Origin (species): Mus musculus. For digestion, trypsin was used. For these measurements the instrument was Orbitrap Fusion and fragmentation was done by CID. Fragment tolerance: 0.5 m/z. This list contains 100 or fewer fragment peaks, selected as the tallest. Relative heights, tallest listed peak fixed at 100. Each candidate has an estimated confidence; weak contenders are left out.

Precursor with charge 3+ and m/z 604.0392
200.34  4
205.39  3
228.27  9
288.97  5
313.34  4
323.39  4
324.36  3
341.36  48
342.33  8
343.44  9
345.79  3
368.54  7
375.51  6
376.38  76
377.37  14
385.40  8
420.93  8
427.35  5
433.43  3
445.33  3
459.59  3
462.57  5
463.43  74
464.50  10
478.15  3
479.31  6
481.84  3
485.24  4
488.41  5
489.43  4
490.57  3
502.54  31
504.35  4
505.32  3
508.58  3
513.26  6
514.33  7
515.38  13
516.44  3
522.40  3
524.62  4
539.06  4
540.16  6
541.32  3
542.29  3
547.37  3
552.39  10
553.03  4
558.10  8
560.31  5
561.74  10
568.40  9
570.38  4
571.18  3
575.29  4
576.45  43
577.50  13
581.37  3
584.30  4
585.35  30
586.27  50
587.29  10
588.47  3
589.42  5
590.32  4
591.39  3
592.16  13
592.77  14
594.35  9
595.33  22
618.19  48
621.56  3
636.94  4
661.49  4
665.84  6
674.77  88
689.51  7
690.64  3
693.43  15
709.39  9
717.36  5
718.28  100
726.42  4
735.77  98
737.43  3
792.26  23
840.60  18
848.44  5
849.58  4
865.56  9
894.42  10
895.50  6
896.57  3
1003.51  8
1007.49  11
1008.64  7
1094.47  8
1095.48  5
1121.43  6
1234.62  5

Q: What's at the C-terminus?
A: It is lysine (K).

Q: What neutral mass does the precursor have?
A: 1809.096 Da = 3 × (m/z − 1.00728).

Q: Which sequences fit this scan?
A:
1) NLLPTPIVSWLISK[TMT6plex] - 0.99

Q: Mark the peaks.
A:
ion	m/z
b13++	718.28
y11++	735.77
b12++	674.77
y1	376.38
y2	463.43
b3	341.36
b11++	618.19
y3	576.45
y12++	792.26
y1 iso1	377.37
y3 iso1	577.50
y2 iso1	464.50
b10++	561.74
b10-H2O++	552.39
b2	228.27
y4	689.51
a3	313.34
y4 iso1	690.64

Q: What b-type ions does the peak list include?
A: b2, b3, b10, b11, b12 and b13.